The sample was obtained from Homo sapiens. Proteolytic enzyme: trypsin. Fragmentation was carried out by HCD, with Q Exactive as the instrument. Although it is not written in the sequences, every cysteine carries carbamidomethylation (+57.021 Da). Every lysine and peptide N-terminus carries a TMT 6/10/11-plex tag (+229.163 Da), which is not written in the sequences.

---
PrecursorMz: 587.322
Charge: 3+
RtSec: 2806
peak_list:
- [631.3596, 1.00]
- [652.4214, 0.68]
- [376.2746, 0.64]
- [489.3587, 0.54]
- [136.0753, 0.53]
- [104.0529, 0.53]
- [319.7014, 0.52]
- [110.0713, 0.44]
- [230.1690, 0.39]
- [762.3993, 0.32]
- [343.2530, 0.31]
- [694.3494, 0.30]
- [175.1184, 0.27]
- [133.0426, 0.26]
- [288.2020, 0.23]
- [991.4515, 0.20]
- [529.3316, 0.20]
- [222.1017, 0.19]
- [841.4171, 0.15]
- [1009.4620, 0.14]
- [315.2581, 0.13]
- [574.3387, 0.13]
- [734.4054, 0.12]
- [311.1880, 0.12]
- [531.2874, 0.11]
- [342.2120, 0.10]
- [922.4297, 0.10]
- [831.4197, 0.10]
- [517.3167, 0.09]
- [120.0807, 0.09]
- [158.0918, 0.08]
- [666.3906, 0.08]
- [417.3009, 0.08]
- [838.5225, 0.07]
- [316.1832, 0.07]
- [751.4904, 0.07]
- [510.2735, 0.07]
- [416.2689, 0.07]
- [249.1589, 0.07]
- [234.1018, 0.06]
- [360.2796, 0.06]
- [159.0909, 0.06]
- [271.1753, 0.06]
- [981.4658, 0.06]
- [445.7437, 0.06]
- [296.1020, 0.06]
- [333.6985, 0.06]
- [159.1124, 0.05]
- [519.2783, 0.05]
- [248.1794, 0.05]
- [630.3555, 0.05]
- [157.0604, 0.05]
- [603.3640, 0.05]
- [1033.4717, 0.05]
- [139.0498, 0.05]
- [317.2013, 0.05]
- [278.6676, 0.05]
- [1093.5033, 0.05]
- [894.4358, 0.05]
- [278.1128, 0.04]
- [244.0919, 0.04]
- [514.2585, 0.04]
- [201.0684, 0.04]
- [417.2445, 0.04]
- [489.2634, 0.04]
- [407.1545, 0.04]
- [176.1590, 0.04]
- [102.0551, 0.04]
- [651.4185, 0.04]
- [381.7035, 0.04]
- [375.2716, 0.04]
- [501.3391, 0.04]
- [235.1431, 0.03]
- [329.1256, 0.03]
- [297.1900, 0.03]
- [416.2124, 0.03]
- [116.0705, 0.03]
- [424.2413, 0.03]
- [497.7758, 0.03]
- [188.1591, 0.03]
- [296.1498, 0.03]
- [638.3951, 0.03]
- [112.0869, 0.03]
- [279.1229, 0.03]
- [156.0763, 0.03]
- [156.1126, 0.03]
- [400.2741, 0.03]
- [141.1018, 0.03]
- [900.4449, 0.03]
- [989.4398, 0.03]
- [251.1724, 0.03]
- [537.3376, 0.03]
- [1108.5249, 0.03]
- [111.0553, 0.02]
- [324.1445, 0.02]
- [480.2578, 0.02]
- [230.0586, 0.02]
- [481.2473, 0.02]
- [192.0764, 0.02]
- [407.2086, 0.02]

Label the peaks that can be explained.
y1 (376.2746), y2 (489.3587), y3 (652.4214), y4 (751.4904), y5 (838.5225), b1 (317.2013), b2 (416.2689), b3 (517.3167), b4 (574.3387), b5 (631.3596), b6 (762.3993), b7 (922.4297), b8 (1009.4620), b9 (1108.5249), b8-18 (991.4515), a5 (603.3640), a6 (734.4054), a7 (894.4358), a8 (981.4658), imm(M) (104.0529), imm(C(cam)) (133.0426), imm(Y) (136.0753), tag ion (230.1690)

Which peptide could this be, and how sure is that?
  SVTGGMCSVYLK - confident, 99%